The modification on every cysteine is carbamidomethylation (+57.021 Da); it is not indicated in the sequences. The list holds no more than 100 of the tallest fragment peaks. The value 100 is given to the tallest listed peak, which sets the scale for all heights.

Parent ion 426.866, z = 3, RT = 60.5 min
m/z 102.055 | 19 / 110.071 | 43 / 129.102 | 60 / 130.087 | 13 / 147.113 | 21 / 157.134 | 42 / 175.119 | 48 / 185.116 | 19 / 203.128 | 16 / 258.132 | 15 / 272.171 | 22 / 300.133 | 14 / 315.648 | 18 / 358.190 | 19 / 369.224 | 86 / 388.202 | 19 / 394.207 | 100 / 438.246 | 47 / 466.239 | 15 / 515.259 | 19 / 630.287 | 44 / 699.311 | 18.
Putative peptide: RKDDDLS[Phospho]PPR, 0.99
Mods: phosphorylation on S7; Intensity explained: 58%; Protein: BUD13 homolog (bud-13, P30640); Protein's organism: Caenorhabditis elegans; Order not shown by the fragments: R1-D4, L6-S7
Explained peaks:
175.12,y1
272.17,y2
369.22,y3
185.12,y3^2+
515.26,b4
258.13,b4^2+
630.29,b5
315.65,b5^2+
438.25,y4-H3PO4
394.21,precursor-H3PO4^3+

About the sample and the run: Sample organism: Caenorhabditis elegans. The sample: material: whole animals, neuronal proteins labelled by TurboID; genotype: pan-neuronal pkc-1(A160E) gain of function; pan-neuronal TurboID; time: young adult; extract: streptavidin-enriched proteins, phosphopeptides. Peptides were produced with trypsin as the protease. Run on Q Exactive HF, fragmented with HCD.